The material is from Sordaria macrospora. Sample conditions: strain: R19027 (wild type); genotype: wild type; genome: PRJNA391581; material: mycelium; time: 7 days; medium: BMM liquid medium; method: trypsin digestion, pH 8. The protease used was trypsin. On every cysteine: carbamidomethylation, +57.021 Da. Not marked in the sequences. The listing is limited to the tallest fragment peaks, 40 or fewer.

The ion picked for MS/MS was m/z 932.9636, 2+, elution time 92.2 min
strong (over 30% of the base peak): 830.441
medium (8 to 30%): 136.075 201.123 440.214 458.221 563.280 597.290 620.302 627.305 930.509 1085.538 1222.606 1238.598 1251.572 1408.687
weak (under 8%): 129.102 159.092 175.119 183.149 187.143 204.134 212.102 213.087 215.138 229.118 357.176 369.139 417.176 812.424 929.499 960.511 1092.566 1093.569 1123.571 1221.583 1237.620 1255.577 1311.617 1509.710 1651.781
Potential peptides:
1) DIQTWEYVPLGPFN[+0.9840]GK - strong, 95%
Modified residues: deamidation on N14
Mass error: +4.5 ppm
Matched intensity: 55%
Cleavages seen: 9 of 15
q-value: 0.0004
Taxon: Sordaria macrospora
Precursor neutral mass: 1863.913 Da
Order not shown by the fragments: D1-I2, W5-E6, P9-L10, P12-N14, G15-K16
Labelled peaks: 204.134 (y2); 563.280 (y5); 620.302 (y6); 830.441 (y8); 929.499 (y9); 1092.566 (y10); 229.118 (b2); 357.176 (b3); 458.221 (b4); 129.102 (y1-18); 440.214 (b4-18); 201.123 (a2); 417.176 (internal TWE); 136.075 (imm. Y); 159.092 (imm. W); 1093.569 (y10+i)